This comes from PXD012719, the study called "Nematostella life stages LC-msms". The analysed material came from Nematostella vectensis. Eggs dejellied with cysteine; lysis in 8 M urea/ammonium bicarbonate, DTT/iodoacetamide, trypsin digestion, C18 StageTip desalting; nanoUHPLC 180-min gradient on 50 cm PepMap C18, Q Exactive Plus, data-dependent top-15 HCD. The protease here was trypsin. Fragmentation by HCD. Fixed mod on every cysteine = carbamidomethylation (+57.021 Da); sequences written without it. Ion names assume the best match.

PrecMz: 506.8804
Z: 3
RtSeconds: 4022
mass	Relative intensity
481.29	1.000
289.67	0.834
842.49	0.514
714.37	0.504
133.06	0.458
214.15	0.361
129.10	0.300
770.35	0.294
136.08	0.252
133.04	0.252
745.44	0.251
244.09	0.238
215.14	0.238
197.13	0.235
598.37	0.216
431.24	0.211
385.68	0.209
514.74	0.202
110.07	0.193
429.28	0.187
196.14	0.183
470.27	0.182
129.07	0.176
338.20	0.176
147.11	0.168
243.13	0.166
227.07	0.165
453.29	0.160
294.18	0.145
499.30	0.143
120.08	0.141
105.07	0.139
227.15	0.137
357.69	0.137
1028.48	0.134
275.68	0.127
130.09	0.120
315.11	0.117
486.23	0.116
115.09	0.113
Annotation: 714.37 -> y5+; 129.10 -> y1-H2O+; 133.04 -> imm. C(cam); 244.09 -> b2+; 431.24 -> y3+; 514.74 -> y8++; 110.07 -> imm. H; 147.11 -> y1+; 227.07 -> b2-NH3+; 294.18 -> y2+; 120.08 -> imm. F; 357.69 -> y5++; 1028.48 -> y8+; 130.09 -> y1-NH3+; 315.11 -> internal CGP; 486.23 -> y7++
Candidate: DQSCGPCPWHFK
Reliability: 99%
Competing matches: nothing close
Mods: only the fixed ones
Mass error: +0.9 ppm
Protein match: Uncharacterized protein (NEMVEDRAFT_v1g201621, A7RSV3)
Position in protein: 38-49